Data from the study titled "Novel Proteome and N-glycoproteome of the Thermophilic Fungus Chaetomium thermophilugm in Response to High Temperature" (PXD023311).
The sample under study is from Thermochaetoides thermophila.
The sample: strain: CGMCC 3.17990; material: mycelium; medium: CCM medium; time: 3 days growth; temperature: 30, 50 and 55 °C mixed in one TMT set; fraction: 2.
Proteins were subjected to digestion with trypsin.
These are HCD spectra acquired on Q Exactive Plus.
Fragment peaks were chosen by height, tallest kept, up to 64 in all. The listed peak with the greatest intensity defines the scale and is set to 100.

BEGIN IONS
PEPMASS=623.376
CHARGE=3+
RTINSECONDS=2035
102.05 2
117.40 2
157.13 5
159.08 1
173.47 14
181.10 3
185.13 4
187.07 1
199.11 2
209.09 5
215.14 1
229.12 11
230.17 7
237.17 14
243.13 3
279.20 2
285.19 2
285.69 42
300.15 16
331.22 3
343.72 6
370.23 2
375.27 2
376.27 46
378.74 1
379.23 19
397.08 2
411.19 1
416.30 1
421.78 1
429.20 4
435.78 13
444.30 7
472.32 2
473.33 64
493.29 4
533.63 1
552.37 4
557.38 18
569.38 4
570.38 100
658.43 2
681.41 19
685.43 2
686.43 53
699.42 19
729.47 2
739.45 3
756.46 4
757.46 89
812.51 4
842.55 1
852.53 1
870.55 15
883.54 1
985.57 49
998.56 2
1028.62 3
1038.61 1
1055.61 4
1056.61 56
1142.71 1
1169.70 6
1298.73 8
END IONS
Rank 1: (+229.16)-TLLEAIDAIEPPK(+229.16)
Conf.: firm
Mods: a TMT 6/10/11-plex tag on the N-terminus and a TMT 6/10/11-plex tag on K13; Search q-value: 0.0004; Source protein: Elongation factor 1-alpha (CTHT_0012210, G0S136)
Annotation: 102.05 is Imm-E, 157.13 is internal AI-CO, 159.08 is internal DA-CO, 185.13 is internal AI, 187.07 is internal DA, 215.14 is internal LE-CO, 229.12 is internal ID, 230.17 is whole tag, 237.17 is y2++, 243.13 is internal LE, 285.69 is y3++, 300.15 is internal AID, 331.22 is b1, 376.27 is y1, 416.30 is a2, 429.20 is internal EAID, 444.30 is b2, 473.33 is y2, 552.37 is y3-H2O, 557.38 is b3, 570.38 is y3, 658.43 is a4, 681.41 is y4-H2O, 686.43 is b4, 699.42 is y4, 729.47 is a5, 739.45 is b5-H2O, 757.46 is b5, 812.51 is y5, 842.55 is a6, 852.53 is b6-H2O, 870.55 is b6, 883.54 is y6, 985.57 is b7, 998.56 is y7, 1028.62 is a8, 1038.61 is b8-H2O, 1056.61 is b8, 1169.70 is b9, 1298.73 is b10